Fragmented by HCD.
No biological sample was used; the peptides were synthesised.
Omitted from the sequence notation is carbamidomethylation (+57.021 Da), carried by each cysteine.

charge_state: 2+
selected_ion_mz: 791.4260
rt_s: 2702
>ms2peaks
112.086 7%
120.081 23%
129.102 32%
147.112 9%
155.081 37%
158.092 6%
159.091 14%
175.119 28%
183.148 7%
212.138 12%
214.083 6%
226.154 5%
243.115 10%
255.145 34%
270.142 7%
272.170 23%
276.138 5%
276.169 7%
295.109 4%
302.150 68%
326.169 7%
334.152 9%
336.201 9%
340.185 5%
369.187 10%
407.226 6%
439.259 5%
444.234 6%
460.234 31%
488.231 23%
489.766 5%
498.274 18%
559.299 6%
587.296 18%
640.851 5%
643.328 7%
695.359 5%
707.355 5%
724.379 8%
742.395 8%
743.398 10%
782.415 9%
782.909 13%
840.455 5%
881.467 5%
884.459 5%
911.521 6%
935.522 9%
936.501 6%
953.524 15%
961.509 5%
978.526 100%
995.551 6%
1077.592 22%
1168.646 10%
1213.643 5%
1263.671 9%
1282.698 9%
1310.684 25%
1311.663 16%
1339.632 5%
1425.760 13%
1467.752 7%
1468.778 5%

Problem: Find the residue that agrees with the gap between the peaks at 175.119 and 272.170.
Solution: They sit 97.051 apart, and that matches proline (P) (residue mass 97.053).

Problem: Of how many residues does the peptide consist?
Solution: Peptide length = 13 residues.

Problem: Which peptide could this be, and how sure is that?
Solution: PGFWVPRVWANPR
Reliability: very strong

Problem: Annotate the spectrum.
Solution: y1 (175.119), y2 (272.170), y5 (643.328), y6 (742.395), y8 (995.551), y8++ (498.274), y10++ (640.851), b2 (155.081), b3 (302.150), b4 (488.231), b5 (587.296), b7 (840.455), b11 (1310.684), y1-NH3 (158.092), y2-NH3 (255.145), y3-NH3 (369.187), y7-NH3 (881.467), y8-NH3 (978.526), y8-NH3++ (489.766), y9-NH3 (1077.592), y10-NH3 (1263.671), y12-NH3 (1467.752), b12-H2O++ (695.359), a4 (460.234), a5 (559.299), p-H2O++ (782.415), p-NH3++ (782.909), int(FW) (334.152), imm(R-NH3) (112.086), imm(F) (120.081), imm(W) (159.091)

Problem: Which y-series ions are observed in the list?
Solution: y1, y2, y5, y6, y8 and y10.